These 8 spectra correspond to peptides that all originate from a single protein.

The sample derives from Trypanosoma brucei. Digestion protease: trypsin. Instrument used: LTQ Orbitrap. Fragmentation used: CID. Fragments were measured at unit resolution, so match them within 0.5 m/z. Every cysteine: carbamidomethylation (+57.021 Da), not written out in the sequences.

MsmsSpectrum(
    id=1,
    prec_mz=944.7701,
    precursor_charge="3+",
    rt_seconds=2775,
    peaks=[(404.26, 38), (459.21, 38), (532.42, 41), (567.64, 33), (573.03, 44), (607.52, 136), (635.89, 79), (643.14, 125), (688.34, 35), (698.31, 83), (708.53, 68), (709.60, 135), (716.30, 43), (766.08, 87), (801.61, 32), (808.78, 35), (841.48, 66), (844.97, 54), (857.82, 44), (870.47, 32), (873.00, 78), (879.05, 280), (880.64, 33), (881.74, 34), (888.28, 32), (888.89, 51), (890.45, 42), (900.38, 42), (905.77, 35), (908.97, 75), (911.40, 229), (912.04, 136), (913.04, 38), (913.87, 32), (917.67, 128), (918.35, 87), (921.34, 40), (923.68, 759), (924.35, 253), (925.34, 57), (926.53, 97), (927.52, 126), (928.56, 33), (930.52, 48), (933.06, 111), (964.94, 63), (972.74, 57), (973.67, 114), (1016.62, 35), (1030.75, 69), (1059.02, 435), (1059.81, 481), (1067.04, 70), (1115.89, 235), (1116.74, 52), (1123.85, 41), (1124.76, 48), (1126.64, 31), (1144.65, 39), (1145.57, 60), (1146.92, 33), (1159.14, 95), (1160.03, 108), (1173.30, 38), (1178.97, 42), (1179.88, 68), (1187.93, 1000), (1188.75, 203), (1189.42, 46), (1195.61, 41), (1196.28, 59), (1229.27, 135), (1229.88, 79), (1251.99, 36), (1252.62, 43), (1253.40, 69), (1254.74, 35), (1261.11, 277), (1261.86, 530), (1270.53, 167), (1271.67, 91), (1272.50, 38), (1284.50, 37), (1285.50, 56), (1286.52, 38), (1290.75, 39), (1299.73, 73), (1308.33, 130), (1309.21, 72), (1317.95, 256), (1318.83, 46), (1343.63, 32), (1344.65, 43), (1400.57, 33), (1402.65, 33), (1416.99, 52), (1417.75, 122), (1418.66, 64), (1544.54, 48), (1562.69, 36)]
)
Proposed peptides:
1. TPIM[Oxidation]GSIGDQQSALFGNMCFEKGEAK [very high, 99%]
Fragment annotation:
404.26: y4
532.42: y5
607.52: y10²⁺
1270.53: y11
1417.75: y12
709.60: y12²⁺
766.08: y13²⁺
844.97: y15²⁺
908.97: y16²⁺
1059.02: y19²⁺
1115.89: y20²⁺
1159.14: y21²⁺
1187.93: y22²⁺
1261.11: y23²⁺
1317.95: y24²⁺
879.05: y24³⁺
911.40: y25³⁺
459.21: b4
716.30: b7
888.28: b9
1016.62: b10
1144.65: b11
1562.69: b15
933.06: b18²⁺
1308.33: b24²⁺
1343.63: b25²⁺
698.31: b7-H2O
923.68: b18-H2O²⁺
1271.67: y11 iso1
1418.66: y12 iso1

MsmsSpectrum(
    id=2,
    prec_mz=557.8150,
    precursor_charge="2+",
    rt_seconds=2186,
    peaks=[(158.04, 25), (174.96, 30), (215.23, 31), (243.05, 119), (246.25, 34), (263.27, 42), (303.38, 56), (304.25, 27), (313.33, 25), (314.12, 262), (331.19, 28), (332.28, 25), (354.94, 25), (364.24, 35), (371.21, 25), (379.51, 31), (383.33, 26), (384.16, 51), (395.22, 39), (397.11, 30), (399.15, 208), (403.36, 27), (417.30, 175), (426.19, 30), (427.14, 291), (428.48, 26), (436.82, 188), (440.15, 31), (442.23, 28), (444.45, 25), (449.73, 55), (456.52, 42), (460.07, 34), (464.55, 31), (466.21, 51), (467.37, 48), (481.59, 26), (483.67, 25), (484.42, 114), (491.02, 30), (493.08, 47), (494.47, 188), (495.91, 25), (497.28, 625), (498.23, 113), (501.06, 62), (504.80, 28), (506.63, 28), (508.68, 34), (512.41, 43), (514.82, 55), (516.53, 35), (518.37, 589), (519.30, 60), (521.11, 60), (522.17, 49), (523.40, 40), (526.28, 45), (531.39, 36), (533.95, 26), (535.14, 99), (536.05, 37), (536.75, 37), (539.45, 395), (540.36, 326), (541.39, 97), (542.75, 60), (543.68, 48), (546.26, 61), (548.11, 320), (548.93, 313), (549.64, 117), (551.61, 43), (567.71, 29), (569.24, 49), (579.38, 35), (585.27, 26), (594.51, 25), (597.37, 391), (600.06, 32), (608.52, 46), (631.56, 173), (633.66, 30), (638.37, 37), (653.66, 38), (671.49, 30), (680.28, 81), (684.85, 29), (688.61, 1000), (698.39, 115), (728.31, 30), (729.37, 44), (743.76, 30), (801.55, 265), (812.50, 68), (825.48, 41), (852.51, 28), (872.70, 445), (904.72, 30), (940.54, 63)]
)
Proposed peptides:
1. IEAIGITNQR [very high, 99%]
Fragment annotation:
303.38: y2
417.30: y3
518.37: y4
631.56: y5
688.61: y6
801.55: y7
872.70: y8
436.82: y8²⁺
243.05: b2
314.12: b3
427.14: b4
484.42: b5
597.37: b6
698.39: b7
812.50: b8
940.54: b9
680.28: b7-H2O
215.23: a2
399.15: y3-H2O or a4
519.30: y4 iso1

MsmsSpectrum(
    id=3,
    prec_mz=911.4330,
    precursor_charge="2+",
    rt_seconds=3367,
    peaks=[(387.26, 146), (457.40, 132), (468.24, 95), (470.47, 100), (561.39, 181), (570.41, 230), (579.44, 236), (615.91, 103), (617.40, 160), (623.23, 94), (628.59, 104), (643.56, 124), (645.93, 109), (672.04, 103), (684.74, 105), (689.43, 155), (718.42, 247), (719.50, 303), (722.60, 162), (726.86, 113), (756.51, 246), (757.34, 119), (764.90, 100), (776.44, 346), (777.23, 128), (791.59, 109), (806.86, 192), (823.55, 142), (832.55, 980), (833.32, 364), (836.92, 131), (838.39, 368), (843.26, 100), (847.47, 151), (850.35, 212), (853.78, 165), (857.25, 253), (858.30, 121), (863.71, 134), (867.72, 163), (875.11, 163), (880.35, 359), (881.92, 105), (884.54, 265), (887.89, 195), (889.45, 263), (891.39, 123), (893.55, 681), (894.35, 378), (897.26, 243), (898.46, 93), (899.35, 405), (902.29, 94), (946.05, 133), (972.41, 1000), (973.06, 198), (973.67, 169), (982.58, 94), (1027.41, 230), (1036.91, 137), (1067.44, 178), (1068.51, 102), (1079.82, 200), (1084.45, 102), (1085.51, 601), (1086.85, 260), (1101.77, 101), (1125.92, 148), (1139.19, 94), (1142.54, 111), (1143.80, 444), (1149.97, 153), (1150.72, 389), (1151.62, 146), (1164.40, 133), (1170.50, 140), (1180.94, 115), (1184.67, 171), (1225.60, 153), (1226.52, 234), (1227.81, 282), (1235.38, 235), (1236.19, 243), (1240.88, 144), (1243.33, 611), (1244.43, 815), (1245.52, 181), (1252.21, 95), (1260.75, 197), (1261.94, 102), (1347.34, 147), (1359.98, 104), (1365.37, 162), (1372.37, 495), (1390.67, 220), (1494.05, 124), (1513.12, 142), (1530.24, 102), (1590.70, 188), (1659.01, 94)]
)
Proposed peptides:
1. GTLCFGTIDTWLM[Oxidation]YK [very high, 99%]
Fragment annotation:
570.41: y4
756.51: y5
857.25: y6
972.41: y7
1085.51: y8
1243.33: y10
1390.67: y11
832.55: y13²⁺
850.35: b8
1067.44: y8-H2O
1225.60: y10-H2O
1226.52: y10-NH3
902.29: prec-H2O²⁺
757.34: y5 iso1
858.30: y6 iso1
1068.51: y8-H2O iso1

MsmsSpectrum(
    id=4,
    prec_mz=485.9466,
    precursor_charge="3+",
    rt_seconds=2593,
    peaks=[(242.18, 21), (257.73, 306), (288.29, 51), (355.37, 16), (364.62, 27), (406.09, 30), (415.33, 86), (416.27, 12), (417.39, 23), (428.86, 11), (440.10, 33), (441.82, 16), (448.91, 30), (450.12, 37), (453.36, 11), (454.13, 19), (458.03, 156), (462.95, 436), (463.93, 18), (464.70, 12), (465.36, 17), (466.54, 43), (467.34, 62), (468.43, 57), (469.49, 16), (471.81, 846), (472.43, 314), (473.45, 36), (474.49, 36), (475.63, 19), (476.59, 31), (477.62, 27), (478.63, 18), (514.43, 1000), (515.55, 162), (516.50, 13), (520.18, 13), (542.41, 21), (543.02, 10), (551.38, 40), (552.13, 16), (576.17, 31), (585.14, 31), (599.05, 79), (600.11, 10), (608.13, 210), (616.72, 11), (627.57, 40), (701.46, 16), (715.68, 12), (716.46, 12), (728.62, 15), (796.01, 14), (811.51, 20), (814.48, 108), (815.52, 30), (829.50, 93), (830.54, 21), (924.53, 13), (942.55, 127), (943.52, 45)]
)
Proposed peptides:
1. LKIPM[Oxidation]ETLPEIR [very high, 99%]
Fragment annotation:
288.29: y2
417.39: y3
514.43: y4
257.73: y4²⁺
627.57: y5
551.38: y9²⁺
608.13: y10²⁺
242.18: b2
829.50: b7
415.33: b7²⁺
942.55: b8
471.81: b8²⁺
585.14: b10²⁺
462.95: b8-H2O²⁺
515.55: y4 iso1
830.54: b7 iso1
943.52: b8 iso1

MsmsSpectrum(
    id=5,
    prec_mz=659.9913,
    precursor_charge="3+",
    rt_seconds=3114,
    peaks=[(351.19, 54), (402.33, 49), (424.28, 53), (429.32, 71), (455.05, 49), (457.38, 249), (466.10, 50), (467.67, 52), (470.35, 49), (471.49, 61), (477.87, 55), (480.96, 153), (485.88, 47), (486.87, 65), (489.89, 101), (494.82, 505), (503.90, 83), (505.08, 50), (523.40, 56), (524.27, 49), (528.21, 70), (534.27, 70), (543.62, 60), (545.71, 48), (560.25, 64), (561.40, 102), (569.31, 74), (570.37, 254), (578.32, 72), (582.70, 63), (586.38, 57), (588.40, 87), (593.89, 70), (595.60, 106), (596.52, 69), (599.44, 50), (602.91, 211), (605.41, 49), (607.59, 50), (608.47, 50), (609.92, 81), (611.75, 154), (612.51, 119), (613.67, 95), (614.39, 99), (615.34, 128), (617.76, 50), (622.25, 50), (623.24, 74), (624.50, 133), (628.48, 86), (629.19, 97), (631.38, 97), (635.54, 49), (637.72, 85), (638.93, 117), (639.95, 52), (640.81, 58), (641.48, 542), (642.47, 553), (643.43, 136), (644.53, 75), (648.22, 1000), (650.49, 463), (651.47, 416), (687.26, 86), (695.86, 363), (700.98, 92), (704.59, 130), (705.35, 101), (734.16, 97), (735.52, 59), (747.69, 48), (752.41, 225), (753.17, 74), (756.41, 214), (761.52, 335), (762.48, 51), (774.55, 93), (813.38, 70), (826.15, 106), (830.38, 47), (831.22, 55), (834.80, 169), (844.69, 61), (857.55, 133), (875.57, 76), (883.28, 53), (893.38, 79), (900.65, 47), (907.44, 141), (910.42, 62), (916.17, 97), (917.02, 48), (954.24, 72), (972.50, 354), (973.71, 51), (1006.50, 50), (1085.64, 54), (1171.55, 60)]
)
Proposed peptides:
1. RGTLCFGTIDTWLM[Oxidation]YK [very high, 99%]
Fragment annotation:
457.38: y3
570.37: y4
756.41: y5
857.55: y6
972.50: y7
1085.64: y8
593.89: y9²⁺
695.86: y11²⁺
588.40: b5
735.52: b6
1006.50: b9
503.90: b9²⁺
561.40: b10²⁺
611.75: b11²⁺
761.52: b13²⁺
494.82: b9-H2O²⁺
602.91: b11-H2O²⁺
752.41: b13-H2O²⁺
826.15: b14-H2O²⁺
907.44: b15-H2O²⁺

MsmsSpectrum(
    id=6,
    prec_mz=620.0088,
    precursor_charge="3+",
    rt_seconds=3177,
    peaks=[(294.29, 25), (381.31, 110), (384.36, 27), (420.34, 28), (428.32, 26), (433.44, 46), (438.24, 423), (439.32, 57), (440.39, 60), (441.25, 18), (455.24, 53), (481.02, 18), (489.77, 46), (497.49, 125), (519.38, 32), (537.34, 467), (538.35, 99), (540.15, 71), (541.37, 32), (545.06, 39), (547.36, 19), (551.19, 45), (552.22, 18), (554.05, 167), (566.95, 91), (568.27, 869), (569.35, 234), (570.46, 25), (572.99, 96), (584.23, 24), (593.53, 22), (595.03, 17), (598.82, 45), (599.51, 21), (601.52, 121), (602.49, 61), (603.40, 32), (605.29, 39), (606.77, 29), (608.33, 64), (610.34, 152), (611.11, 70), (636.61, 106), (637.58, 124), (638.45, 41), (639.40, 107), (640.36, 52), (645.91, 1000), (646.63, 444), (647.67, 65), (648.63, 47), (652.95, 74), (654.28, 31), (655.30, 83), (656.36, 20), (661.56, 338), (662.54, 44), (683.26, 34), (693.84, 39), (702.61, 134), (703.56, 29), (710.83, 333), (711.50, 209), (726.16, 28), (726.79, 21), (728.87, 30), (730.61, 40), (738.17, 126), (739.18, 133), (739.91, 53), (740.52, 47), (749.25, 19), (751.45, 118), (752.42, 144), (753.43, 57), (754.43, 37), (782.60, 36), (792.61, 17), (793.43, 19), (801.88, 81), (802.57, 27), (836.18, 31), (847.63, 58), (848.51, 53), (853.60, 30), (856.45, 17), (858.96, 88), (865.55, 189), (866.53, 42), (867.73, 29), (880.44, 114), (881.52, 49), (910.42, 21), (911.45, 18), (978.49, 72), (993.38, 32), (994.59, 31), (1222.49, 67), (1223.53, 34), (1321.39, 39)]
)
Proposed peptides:
1. AALQAIALQLNDVVGSM[Oxidation]K [very high, 99%]
Fragment annotation:
294.29: y2
381.31: y3
438.24: y4
537.34: y5
636.61: y6
751.45: y7
865.55: y8
978.49: y9
489.77: y9²⁺
554.05: y10²⁺
610.34: y11²⁺
645.91: y12²⁺
702.61: y13²⁺
738.17: y14²⁺
801.88: y15²⁺
858.96: y16²⁺
384.36: b4
455.24: b5
568.27: b6
639.40: b7
752.42: b8
880.44: b9
497.49: b10²⁺
661.56: b13²⁺
710.83: b14²⁺
420.34: y4-H2O
519.38: y5-H2O
601.52: y11-H2O²⁺
439.32: y4 iso1
538.35: y5 iso1
569.35: b6 iso1
640.36: b7 iso1
753.43: b8 iso1
866.53: y8 iso1
881.52: b9 iso1

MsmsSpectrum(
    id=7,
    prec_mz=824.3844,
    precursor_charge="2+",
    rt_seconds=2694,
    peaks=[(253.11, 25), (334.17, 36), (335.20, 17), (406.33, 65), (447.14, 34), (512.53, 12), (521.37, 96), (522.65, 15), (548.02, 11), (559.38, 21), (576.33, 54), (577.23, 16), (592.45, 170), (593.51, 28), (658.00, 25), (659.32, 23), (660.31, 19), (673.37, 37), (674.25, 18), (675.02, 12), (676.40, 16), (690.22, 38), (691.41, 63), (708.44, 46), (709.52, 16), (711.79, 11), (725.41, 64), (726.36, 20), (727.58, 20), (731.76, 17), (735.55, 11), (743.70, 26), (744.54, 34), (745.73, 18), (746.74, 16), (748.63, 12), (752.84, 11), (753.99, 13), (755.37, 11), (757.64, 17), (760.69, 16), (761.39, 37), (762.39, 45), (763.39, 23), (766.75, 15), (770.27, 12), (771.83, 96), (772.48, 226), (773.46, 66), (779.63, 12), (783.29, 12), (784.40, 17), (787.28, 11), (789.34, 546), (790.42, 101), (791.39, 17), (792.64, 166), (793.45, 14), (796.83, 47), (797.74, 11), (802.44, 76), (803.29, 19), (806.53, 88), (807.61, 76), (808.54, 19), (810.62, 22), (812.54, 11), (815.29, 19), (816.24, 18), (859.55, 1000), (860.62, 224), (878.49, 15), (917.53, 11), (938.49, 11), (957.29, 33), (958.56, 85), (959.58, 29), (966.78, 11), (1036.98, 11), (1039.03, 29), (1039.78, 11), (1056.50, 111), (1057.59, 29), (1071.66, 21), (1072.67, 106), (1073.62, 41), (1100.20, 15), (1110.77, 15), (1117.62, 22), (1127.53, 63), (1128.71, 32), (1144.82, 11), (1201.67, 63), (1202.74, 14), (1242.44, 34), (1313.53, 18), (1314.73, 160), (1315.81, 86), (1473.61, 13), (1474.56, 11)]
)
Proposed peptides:
1. WM[Oxidation]LENVPAVADACR [very high, 98%]
Fragment annotation:
406.33: y3
521.37: y4
592.45: y5
691.41: y6
762.39: y7
859.55: y8
958.56: y9
1072.67: y10
1201.67: y11
1314.73: y12
658.00: y12²⁺
334.17: b2
447.14: b3
576.33: b4
690.22: b5
789.34: b6
1056.50: b9
1127.53: b10
744.54: y7-H2O
772.48: b6-NH3
761.39: a6
577.23: b4 iso1
593.51: y5 iso1
745.73: y7-H2O iso1
763.39: y7 iso1
773.46: b6-NH3 iso1
790.42: b6 iso1
860.62: y8 iso1
959.58: y9 iso1
1057.59: b9 iso1
1073.62: y10 iso1
1128.71: b10 iso1
1202.74: y11 iso1
1315.81: y12 iso1

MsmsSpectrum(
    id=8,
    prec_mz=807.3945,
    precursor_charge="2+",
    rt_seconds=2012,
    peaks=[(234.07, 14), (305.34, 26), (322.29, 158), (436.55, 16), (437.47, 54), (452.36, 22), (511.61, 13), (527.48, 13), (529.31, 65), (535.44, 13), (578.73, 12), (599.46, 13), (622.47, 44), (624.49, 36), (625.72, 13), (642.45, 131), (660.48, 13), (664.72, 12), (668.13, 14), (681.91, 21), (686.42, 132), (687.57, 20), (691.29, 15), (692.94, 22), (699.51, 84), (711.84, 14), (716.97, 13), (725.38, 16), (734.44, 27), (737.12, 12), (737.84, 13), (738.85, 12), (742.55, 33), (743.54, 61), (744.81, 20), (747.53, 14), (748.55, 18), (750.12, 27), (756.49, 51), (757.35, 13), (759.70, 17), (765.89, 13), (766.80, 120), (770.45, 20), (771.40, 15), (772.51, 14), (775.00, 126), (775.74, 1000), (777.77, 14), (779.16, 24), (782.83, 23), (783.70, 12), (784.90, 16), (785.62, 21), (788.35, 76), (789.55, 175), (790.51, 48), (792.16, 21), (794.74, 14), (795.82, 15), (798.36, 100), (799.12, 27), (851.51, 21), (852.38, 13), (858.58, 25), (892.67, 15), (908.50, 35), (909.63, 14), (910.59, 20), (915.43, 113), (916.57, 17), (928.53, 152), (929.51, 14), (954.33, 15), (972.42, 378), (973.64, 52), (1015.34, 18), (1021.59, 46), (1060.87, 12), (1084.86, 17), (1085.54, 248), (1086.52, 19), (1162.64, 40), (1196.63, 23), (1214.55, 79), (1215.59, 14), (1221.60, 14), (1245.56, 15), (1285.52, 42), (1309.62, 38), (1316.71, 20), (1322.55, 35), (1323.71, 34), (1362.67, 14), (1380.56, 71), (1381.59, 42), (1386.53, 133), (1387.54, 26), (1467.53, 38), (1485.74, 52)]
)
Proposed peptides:
1. KVTAELGGGDSM[Oxidation]FASK [very high, 99%]
Fragment annotation:
305.34: y3
452.36: y4
686.42: y6
915.43: y9
972.42: y10
1085.54: y11
1214.55: y12
1285.52: y13
1386.53: y14
1485.74: y15
743.54: y15²⁺
529.31: b5
642.45: b6
699.51: b7
756.49: b8
928.53: b10
1162.64: b12
1309.62: b13
1380.56: b14
1196.63: y12-H2O
624.49: b6-H2O
798.36: prec-H2O²⁺
687.57: y6 iso1
757.35: b8 iso1
916.57: y9 iso1
929.51: b10 iso1
1086.52: y11 iso1
1215.59: y12 iso1
1381.59: b14 iso1
1387.54: y14 iso1

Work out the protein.
Glycerol kinase, glycosomal (GK, Q9NJP9).

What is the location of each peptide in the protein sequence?
IEAIGITNQR (75-84), KVTAELGGGDSMFASK (115-130), WMLENVPAVADACR (147-160), RGTLCFGTIDTWLMYK (161-176), GTLCFGTIDTWLMYK (162-176), LKIPMETLPEIR (211-222), TPIMGSIGDQQSALFGNMCFEKGEAK (246-271), AALQAIALQLNDVVGSMK (390-407).

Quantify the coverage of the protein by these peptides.
They account for 112 of the protein's 512 residues (22%).